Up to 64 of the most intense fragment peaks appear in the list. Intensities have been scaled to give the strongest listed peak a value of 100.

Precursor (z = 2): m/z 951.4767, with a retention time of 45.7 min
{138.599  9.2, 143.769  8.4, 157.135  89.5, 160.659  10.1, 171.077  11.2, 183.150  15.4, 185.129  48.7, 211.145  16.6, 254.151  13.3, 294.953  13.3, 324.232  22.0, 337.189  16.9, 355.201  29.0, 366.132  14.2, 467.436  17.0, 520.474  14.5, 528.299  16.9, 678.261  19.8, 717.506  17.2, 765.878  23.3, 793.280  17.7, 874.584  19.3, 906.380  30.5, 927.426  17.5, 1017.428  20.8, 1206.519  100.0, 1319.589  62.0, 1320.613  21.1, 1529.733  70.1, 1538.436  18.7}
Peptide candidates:
#1 AISTPIITAQLDKDDDAD: 90%
Mass error: +6.5 ppm; Share of listed intensity explained: 64%; Protein match: DNA-directed RNA polymerase III subunit RPC1 (POLR3A, O14802); Measured neutral mass: 1900.939 Da; Order not shown by the fragments: A1-I2, S3-T4, P5-I6, T8-Q10, K13-D18
Ion assignments:
{138.599  9.2 n/a, 143.769  8.4 n/a, 157.135  89.5 a2, 160.659  10.1 n/a, 171.077  11.2 n/a, 183.150  15.4 internal PI-CO, 185.129  48.7 b2, 211.145  16.6 internal PI, 254.151  13.3 b3-H2O, 294.953  13.3 n/a, 324.232  22.0 n/a, 337.189  16.9 n/a, 355.201  29.0 b4-H2O, 366.132  14.2 n/a, 467.436  17.0 n/a, 520.474  14.5 n/a, 528.299  16.9 n/a, 678.261  19.8 y6, 717.506  17.2 n/a, 765.878  23.3 n/a, 793.280  17.7 y7, 874.584  19.3 n/a, 906.380  30.5 y8, 927.426  17.5 n/a, 1017.428  20.8 n/a, 1206.519  100.0 y11, 1319.589  62.0 y12, 1320.613  21.1 n/a, 1529.733  70.1 y14, 1538.436  18.7 n/a}

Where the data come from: Species sampled: Homo sapiens. Fragmentation | HCD.